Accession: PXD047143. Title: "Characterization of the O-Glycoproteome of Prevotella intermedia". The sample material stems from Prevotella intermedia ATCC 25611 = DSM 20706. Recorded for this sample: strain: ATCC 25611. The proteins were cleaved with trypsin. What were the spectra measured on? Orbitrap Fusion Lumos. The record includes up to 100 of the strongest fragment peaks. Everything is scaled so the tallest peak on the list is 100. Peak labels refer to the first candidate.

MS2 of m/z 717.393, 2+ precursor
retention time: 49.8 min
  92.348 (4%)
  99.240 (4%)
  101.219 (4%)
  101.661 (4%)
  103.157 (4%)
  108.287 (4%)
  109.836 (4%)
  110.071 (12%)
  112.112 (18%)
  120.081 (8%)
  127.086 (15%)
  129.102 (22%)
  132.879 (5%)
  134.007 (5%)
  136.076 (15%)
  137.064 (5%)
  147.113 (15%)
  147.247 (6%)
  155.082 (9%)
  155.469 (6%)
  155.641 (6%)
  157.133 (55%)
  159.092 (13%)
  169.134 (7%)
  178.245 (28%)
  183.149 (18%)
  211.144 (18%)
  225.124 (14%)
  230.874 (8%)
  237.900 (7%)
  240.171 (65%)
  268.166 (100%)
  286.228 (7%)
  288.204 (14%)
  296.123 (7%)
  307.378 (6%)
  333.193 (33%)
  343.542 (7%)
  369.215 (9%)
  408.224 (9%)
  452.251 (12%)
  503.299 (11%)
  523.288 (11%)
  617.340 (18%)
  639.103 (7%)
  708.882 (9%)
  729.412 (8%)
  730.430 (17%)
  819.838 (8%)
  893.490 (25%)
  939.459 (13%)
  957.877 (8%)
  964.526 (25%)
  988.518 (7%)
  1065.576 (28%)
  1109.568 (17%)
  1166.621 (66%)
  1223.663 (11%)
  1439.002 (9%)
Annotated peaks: y_1 +K (147.113), y_2 +W (333.193), y_4 +GI (503.299), y_5 +N (617.340), y_6 +L (730.430), y_7 +Y (893.490), y_8 +A (964.526), y_9 +T (1065.576), y_10 +T (1166.621), b_2 +(+26.02)-LQ (268.166), b_3 +T (369.215), b_9 (988.518), y_1-H2O (129.102), b_4-H2O (452.251), b_5-H2O (523.288), a_1 (112.112), a_2 (240.171), p-NH3^2 (708.882), Y immonium (136.076), W immonium (159.092)
Suggested sequence: (+26.02)-LQTTAYLNGIWK
P(correct): 85%
Competing matches: something else (15%)
Modified residues: an acetaldehyde adduct on the N-terminus
Theoretical neutral mass: 1432.7715 Da
Backbone bonds with an ion: 10 of 11
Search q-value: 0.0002
Protein: Signal peptide peptidase SppA (sppA, A0AAJ3V9M8)
Residues: 208-219
Organism: Prevotella intermedia
Neutral mass: 1432.771 Da
Order taken from the database: L1-Q2